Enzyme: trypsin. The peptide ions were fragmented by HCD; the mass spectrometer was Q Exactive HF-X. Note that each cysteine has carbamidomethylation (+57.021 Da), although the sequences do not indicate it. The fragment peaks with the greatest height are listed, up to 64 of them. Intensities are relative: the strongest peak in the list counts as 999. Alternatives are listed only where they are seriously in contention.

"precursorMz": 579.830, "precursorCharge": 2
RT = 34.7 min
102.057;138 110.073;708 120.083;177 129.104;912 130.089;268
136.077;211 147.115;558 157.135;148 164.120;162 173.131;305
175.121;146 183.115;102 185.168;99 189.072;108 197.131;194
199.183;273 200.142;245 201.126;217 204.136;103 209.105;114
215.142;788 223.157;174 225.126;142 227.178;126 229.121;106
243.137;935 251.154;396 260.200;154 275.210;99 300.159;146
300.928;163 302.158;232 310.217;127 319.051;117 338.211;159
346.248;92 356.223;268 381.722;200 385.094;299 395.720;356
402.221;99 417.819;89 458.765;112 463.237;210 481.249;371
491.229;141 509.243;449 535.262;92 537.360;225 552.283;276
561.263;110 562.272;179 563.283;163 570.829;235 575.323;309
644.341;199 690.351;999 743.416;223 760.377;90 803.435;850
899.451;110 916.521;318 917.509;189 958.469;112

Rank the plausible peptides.
  ELILN[Deamidated]GGDAKK | 0.99

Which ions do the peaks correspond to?
y(1)+ +K at 147.115 | y(2)+ +K at 275.210 | y(3)+ +A at 346.248 | y(6)+ +GGD at 575.323 | y(7)+ +N[Deamidated] at 690.351 | y(8)+ +L at 803.435 | y(8)++ at 402.221 | y(9)+ +I at 916.521 | y(9)++ at 458.765 | b(2)+ +EL at 243.137 | b(3)+ +I at 356.223 | y(1)-H2O+ at 129.104 | y(1)-NH3+ at 130.089 | b(2)-H2O+ at 225.126 | b(3)-H2O+ at 338.211 | a(1)+ at 102.057 | a(2)+ at 215.142 | prec-H2O++ at 570.829

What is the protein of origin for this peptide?
Aspartyl/glutamyl-tRNA(Asn/Gln) amidotransferase subunit B (gatB, A0A2R7ZYQ8, Carnobacterium divergens), residues 393 to 403; number of other genes with the same peptide: 1.